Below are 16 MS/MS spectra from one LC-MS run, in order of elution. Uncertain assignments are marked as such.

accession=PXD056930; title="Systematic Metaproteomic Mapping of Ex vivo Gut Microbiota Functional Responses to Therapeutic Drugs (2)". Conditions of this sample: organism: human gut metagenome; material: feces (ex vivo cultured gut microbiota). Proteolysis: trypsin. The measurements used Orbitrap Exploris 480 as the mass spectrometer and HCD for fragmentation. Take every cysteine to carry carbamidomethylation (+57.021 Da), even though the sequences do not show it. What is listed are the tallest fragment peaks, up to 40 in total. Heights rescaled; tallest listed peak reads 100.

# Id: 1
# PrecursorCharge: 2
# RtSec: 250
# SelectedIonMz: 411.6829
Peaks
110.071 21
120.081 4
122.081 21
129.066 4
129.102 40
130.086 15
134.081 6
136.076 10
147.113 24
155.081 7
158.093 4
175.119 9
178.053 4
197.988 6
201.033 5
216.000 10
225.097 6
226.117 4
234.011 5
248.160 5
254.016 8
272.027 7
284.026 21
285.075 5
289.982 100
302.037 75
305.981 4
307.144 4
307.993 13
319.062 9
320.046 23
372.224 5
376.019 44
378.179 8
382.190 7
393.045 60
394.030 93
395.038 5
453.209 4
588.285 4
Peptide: GCQVACK (prob. 0.50) / something unlisted (prob. 0.50)
What each peak is: 129.10 = y1-H2O | 147.11 = y1 | 130.09 = y1-NH3 | 378.18 = y3 | 588.29 = y5-NH3 | 307.14 = y2

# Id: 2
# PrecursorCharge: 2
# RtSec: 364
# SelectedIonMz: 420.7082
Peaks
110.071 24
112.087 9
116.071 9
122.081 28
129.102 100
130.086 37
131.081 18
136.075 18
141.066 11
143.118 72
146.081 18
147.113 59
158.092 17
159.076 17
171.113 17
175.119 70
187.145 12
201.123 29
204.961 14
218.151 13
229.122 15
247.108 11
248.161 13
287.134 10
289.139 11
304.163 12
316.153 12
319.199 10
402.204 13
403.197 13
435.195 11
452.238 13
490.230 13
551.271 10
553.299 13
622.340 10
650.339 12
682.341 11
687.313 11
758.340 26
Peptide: ASEYAATK (prob. 0.85) / something unlisted (prob. 0.15)
Modified residues: none
Precursor mass error: -0.8 ppm
Intensity explained: 37%
Stretches of unproven order: A1-S2, Y4-A5
What each peak is: 129.10 = y1-H2O | 147.11 = y1 | 130.09 = y1-NH3 | 131.08 = a2 | 136.08 = imm. Y | 159.08 = b2 | 553.30 = y5 | 248.16 = y2 | 141.07 = b2-H2O | 682.34 = y6 | 319.20 = y3

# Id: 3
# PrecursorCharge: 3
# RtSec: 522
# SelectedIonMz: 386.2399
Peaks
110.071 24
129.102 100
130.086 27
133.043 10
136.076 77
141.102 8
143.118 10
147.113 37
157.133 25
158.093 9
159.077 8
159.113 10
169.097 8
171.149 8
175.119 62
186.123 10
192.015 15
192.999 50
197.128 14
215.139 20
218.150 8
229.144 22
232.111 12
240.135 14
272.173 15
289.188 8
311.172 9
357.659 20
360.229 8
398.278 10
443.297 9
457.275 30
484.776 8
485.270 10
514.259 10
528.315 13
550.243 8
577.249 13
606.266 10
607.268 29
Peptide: no peptide assigned

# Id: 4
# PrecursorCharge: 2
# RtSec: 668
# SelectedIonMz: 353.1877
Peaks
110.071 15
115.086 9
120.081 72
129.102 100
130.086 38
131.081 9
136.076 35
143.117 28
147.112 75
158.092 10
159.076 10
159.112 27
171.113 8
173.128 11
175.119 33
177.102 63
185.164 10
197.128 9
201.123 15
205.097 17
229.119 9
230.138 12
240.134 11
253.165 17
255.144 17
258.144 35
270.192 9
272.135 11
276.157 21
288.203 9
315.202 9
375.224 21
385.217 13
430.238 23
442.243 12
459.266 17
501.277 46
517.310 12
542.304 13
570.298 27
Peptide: GFAASPR (prob. 0.30) / something unlisted (prob. 0.70)
What each peak is: 120.08 = imm. F | 177.10 = a2 | 501.28 = y5 | 175.12 = y1 | 430.24 = y4 | 255.14 = y2-NH3 | 205.10 = b2 | 158.09 = y1-NH3

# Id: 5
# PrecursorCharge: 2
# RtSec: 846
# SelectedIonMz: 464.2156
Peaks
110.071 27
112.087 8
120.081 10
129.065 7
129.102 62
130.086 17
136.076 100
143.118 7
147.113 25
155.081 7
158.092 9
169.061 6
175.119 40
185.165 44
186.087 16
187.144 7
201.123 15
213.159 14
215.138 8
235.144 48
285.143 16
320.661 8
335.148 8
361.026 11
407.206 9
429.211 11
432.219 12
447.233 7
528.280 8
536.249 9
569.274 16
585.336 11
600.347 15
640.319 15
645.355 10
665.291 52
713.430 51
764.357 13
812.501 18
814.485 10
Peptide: YVEEMTR (prob. 0.90)
Modified residues: none
Precursor mass error: -0.1 ppm
Intensity explained: 37%
Stretches of unproven order: M5-T6
What each peak is: 136.08 = imm. Y | 665.29 = y5 | 235.14 = a2 | 175.12 = y1 | 764.36 = y6 | 536.25 = y4 | 407.21 = y3 | 158.09 = y1-NH3 | 112.09 = imm. R-NH3

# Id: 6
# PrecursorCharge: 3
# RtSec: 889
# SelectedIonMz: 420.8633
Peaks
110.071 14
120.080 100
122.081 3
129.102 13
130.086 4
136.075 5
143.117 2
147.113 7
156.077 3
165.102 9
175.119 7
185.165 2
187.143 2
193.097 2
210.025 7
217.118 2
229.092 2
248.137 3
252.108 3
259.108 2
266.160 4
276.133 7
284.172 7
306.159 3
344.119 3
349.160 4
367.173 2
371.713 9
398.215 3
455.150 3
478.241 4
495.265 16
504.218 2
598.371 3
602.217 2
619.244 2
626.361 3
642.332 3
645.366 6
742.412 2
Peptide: none found

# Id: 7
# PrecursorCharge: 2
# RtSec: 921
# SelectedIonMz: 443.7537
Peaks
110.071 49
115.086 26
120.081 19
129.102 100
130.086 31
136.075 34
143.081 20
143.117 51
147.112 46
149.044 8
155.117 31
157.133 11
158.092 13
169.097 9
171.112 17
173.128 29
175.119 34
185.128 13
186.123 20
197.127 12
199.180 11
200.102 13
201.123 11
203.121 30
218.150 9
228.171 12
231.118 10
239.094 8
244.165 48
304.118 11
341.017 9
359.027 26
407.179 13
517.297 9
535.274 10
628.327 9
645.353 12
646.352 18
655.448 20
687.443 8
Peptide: AAVQDALAK (prob. 0.90)
Modified residues: none
Precursor mass error: +1.0 ppm
Intensity explained: 31%
Stretches of unproven order: D5-L7
What each peak is: 129.10 = y1-H2O | 147.11 = y1 | 130.09 = y1-NH3 | 115.09 = a2 | 143.08 = b2 | 645.35 = y6 | 201.12 = y2-NH3 | 218.15 = y2 | 628.33 = y6-NH3 | 517.30 = y5

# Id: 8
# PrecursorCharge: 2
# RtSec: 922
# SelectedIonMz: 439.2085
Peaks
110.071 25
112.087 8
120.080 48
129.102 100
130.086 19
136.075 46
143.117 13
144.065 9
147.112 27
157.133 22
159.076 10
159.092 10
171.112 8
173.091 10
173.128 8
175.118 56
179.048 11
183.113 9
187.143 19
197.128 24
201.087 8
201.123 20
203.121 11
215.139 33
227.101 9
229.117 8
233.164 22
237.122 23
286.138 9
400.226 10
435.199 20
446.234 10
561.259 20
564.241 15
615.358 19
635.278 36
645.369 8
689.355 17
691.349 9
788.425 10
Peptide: ELAEMER (prob. 0.80) / something unlisted (prob. 0.20)
What each peak is: 175.12 = y1 | 635.28 = y5 | 215.14 = a2 | 435.20 = y3 | 564.24 = y4 | 112.09 = imm. R-NH3
Apparently also in the isolation window: KDLGIVKDEAAR, charge 3, m/z 438.92; its peaks: 446.23 = y4 | 561.26 = y5 | 689.36 = y6 | 788.43 = y7

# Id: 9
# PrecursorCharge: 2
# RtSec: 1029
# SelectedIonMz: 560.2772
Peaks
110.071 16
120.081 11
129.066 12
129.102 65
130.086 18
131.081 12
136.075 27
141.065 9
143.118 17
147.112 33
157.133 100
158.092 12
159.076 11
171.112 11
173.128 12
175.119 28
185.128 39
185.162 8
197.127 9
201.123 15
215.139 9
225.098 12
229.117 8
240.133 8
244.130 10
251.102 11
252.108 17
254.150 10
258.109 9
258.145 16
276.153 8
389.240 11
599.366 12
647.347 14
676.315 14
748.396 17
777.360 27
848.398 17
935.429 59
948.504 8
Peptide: ALSATDGDLEK (prob. 0.98)
Modified residues: none
Precursor mass error: -5.1 ppm
Intensity explained: 64%
Stretches of unproven order: A1-L2, D6-D8
What each peak is: 157.13 = a2 | 129.10 = y1-H2O | 935.43 = y9 | 185.13 = b2 | 147.11 = y1 | 777.36 = y7 | 130.09 = y1-NH3 | 848.40 = y8 | 258.15 = y2-H2O | 201.12 = internal-LS | 676.32 = y6 | 173.13 = internal-LS-CO | 131.08 = internal-SA-CO | 159.08 = internal-SA | 389.24 = y3 | 254.15 = b3-H2O | 141.07 = internal-SA-H2O | 276.15 = y2 | 229.12 = internal-DL

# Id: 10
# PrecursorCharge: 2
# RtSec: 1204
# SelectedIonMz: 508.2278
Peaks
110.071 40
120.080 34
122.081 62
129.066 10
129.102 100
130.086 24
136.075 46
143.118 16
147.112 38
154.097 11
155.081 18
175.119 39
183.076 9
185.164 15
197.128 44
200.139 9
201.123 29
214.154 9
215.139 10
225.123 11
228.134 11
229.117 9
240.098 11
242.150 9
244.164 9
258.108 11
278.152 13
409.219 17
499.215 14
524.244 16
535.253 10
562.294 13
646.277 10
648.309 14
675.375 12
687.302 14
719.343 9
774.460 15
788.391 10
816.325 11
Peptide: QAEYDFSR (prob. 0.80) / something unlisted (prob. 0.20)
What each peak is: 136.08 = imm. Y | 175.12 = y1 | 120.08 = imm. F | 409.22 = y3 | 524.24 = y4 | 687.30 = y5 | 499.22 = precursor-H2O++ | 183.08 = b2-NH3

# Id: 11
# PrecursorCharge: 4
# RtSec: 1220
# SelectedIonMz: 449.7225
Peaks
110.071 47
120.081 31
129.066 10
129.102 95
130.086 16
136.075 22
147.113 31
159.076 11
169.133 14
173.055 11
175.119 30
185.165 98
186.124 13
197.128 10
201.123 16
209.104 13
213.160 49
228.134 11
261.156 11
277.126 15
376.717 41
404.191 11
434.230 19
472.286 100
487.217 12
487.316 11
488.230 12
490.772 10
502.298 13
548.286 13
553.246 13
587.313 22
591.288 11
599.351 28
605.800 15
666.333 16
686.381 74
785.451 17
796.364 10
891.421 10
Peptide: TGEIYLNAAEAAAQMNK via the M+1 peak (prob. 0.80) / something unlisted (prob. 0.20)
What each peak is: 129.10 = y1-H2O | 147.11 = y1 | 136.08 = imm. Y | 130.09 = y1-NH3 | 261.16 = y2 | 159.08 = b2 | 591.29 = y5

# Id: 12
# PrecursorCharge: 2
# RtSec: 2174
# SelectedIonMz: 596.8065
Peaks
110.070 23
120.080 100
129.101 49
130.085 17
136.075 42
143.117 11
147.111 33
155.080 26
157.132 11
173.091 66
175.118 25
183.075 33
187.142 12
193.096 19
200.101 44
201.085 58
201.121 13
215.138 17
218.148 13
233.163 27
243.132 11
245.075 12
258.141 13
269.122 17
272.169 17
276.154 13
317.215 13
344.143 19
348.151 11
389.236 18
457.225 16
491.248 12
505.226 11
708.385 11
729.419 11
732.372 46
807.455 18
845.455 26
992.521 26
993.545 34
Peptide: AEFIDEVIEK (prob. 0.95)
Modified residues: none
Precursor mass error: -3.2 ppm
Intensity explained: 60%
Stretches of unproven order: A1-E2, D5-V7
What each peak is: 120.08 = imm. F | 173.09 = a2 | 201.09 = b2 | 129.10 = y1-H2O | 732.37 = y6 | 183.08 = b2-H2O | 147.11 = y1 | 992.52 = y8 | 845.46 = y7 | 344.14 = internal-DEV | 389.24 = y3 | 215.14 = internal-IE-CO | 130.09 = y1-NH3 | 457.23 = internal-IDEV | 276.15 = y2 | 258.14 = y2-H2O | 245.08 = internal-DE | 348.15 = b3 | 505.23 = internal-EFID | 243.13 = internal-IE

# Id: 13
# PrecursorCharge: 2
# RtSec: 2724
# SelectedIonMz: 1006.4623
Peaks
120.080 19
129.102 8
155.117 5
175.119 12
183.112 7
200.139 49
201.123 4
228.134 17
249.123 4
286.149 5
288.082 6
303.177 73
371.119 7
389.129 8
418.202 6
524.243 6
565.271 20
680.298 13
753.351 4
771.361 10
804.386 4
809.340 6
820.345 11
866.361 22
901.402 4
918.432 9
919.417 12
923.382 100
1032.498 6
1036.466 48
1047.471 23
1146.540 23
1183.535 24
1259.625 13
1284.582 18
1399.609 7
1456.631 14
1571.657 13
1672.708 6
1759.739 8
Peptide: no reliable match

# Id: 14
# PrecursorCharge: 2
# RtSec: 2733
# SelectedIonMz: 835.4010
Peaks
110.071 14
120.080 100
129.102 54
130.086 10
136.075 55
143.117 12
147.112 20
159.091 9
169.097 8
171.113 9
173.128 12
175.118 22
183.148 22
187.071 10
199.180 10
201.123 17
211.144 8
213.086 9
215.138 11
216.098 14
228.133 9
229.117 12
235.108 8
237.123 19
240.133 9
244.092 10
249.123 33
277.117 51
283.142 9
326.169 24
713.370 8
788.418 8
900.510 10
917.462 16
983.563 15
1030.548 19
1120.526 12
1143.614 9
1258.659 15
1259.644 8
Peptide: no confident match

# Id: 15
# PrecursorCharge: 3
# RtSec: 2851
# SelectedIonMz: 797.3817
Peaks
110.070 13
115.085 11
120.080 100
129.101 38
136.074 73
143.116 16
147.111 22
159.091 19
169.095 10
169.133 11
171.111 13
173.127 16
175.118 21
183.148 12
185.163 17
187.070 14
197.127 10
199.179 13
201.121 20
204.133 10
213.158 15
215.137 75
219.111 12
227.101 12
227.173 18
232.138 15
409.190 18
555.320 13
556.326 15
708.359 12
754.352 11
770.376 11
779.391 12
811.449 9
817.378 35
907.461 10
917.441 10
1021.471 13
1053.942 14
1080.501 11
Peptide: no peptide assigned

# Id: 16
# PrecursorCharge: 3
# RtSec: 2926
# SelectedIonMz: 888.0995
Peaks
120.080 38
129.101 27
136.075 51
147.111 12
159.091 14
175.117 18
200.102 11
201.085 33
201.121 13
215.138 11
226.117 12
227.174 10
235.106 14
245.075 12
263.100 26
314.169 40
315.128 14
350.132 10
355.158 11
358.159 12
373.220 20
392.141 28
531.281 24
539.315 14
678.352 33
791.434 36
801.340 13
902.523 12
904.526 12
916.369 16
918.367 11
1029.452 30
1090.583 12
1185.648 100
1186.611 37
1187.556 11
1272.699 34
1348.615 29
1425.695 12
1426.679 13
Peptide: ASGVADDVAKASDVAEDLADAAEKTSR (prob. 0.45) / something unlisted (prob. 0.55)
What each peak is: 531.28 = y10++ | 175.12 = y1 | 1187.56 = b13